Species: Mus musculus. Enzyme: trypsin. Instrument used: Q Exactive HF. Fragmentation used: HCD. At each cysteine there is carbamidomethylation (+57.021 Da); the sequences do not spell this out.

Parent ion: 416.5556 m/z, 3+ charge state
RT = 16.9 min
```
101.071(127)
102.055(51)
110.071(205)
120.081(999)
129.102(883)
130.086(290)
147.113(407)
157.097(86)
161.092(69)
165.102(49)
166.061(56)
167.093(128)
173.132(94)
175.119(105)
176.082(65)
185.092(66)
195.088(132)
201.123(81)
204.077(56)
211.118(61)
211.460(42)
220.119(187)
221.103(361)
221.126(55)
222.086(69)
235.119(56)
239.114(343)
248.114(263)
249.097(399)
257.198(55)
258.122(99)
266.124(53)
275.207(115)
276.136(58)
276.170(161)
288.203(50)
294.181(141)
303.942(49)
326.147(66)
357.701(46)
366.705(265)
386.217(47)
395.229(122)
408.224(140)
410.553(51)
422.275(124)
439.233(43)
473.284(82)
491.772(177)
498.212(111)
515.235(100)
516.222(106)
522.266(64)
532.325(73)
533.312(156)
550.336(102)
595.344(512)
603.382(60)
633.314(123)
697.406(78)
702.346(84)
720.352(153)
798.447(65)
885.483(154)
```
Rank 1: QHPSTFQFKK 0.99
Formula: C58H86N16O15
Monoisotopic mass: 1246.6459 Da
Precursor mass error: -0.7 ppm
Share of listed intensity explained: 50%
Backbone bonds with an ion: 8 of 9
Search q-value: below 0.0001
Organism: Mus musculus
Observed mass: 1246.645 Da
Residues whose order the peaks leave open: Q1-H2
Peak assignments:
mz,ion
101.07,a1
110.07,H immonium
120.08,F immonium
129.10,y1-H2O
130.09,y1-NH3
147.11,y1
248.11,b2-H2O
249.10,b2-NH3
257.20,y2-H2O
266.12,b2
275.21,y2
276.14,b5^2
410.55,p-H2O^3
422.28,y3
491.77,y8^2
532.33,y4-H2O
533.31,y4-NH3
550.34,y4
697.41,y5
798.45,y6
885.48,y7
Likely co-fragmented peptide: THSITFK/2 at m/z 417.23, with b2 239.11, y2 294.18, b3 326.15, y3 395.23, b4 439.23, y5 595.34